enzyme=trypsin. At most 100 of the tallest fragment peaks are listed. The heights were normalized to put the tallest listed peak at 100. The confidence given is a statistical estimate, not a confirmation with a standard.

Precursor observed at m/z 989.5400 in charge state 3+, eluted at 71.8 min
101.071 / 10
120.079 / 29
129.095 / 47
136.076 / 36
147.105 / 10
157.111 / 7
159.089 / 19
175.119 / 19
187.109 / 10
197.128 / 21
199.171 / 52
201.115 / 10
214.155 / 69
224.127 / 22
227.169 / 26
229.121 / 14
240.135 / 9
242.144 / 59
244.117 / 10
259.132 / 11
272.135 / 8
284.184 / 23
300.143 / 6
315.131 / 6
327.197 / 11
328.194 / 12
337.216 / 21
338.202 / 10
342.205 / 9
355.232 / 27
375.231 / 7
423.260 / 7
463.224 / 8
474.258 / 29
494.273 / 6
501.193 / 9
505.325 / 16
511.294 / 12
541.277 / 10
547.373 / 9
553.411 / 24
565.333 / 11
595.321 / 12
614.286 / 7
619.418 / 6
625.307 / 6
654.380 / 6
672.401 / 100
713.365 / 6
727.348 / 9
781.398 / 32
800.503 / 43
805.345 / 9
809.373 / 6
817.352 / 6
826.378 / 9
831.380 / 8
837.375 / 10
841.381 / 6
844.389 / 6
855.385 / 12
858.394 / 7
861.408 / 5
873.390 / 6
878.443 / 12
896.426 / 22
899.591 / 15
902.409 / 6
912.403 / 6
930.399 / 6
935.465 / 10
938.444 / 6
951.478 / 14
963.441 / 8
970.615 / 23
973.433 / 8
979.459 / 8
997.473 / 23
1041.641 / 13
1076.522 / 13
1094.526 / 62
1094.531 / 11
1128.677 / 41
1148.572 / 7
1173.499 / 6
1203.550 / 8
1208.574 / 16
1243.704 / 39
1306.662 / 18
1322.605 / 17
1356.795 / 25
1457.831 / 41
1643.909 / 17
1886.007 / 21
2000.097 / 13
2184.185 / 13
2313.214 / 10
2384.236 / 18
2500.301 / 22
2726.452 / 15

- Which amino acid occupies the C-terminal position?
  That is arginine (R).

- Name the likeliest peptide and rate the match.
  QIIIDAENALNQWTLDSAAVKPSLSIR, probability 99%

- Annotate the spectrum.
  101.071 = a1, 159.089 = immonium W, 175.119 = y1, 214.155 = a2, 315.131 = AEN internal, 328.194 = y6-NH3++, 338.202 = b3-NH3, 355.232 = b3, 375.231 = y3, 565.333 = b5-H2O, 654.380 = b6, 672.401 = y6, 800.503 = y7, 951.478 = b9-NH3, 970.615 = y9, 1041.641 = y10, 1128.677 = y11, 1243.704 = y12, 1306.662 = y24++, 1356.795 = y13, 1457.831 = y14, 1643.909 = y15, 1886.007 = y17, 2184.185 = y20, 2313.214 = y21, 2384.236 = y22

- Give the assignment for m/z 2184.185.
  The ion at m/z 2184.185 is y20, corresponding to the last 20 residues (NALNQWTLDSAAVKPSLSIR), charge 1+.